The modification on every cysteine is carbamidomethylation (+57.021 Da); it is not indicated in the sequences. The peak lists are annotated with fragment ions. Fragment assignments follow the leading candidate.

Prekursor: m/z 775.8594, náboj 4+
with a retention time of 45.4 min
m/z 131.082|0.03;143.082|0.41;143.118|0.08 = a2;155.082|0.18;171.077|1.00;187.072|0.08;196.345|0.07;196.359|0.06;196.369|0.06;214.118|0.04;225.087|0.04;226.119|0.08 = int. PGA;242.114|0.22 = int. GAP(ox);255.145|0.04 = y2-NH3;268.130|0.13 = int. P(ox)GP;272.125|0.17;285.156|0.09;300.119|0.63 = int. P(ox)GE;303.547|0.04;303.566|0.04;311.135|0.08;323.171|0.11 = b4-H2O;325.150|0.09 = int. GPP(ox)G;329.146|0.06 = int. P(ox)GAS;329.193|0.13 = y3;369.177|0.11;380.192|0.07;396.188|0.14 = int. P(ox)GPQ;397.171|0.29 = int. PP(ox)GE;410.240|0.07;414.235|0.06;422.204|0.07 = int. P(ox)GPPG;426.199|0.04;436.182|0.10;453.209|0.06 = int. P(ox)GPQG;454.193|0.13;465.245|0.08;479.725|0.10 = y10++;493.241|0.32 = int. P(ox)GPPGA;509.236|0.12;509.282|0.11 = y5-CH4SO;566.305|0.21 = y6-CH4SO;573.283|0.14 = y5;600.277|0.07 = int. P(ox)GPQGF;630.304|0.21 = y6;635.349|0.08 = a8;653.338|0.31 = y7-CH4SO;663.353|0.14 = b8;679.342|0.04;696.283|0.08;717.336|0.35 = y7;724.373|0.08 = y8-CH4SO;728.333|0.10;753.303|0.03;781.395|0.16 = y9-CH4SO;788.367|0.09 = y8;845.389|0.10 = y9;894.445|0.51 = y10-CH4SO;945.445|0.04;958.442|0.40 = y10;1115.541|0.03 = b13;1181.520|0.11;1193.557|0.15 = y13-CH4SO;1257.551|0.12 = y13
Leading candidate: GLP(ox)GPPGAP(ox)GPQGFQGPP(ox)GEP(ox)GEP(ox)GASGPM(ox)GPR (speculative) / GLP(ox)GPP(ox)GAPGPQGFQGPP(ox)GEP(ox)GEP(ox)GASGPM(ox)GPR (speculative) / GLP(ox)GPPGAP(ox)GPQGFQGPP(ox)GEP(ox)GEP(ox)GASGP(ox)MGPR (speculative)

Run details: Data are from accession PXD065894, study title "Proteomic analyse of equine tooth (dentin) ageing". In terms of species, the sample is from Equus caballus. Sample conditions: material: dentin. Digestion protease: trypsin. Measured on Q Exactive HF.